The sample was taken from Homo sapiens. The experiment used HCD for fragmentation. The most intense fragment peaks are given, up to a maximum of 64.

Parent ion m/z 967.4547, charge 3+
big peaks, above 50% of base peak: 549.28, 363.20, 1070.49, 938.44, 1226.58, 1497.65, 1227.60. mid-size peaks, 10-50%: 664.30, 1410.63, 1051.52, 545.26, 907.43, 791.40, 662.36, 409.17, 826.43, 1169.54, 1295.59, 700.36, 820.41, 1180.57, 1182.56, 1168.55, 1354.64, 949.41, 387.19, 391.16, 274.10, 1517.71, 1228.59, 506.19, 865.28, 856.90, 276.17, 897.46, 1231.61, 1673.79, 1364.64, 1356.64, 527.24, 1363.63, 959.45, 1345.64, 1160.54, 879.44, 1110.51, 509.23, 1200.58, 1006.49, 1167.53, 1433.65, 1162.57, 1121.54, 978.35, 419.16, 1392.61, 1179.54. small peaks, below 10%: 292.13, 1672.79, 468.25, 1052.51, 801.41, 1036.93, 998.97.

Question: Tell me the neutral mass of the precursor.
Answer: Using (m/z − 1.00728) × 3, the mass is 2899.342 Da.

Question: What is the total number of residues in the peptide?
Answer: Its length is 25 residues.

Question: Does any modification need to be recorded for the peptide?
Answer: Modified: yes (oxidation on M19).

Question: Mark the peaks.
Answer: 276.17 -> y2 +TR, 363.20 -> y3 +S, 549.28 -> y4 +W, 662.36 -> y5 +L, 791.40 -> y6 +E, 938.44 -> y7 +M[+15.9949], 1051.52 -> y8 +I, 1180.57 -> y9 +E, 1295.59 -> y10 +D, 1410.63 -> y11 +D, 1497.65 -> y12 +S, 1363.63 -> b24++, 1162.57 -> y9-H2O, 1392.61 -> y11-H2O, 1433.65 -> y12-CH4SO, 1167.53 -> b21-H2O++, 274.10 -> ESG internal

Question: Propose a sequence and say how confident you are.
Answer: PDSILLEAKESGYSDDEIM[+15.9949]ELWSTR
Confidence in the match: 98%
Next best: nothing close

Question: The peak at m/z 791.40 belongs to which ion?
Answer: What appears at m/z 791.40 is y6, namely the last 6 residues (ELWSTR), charge 1+.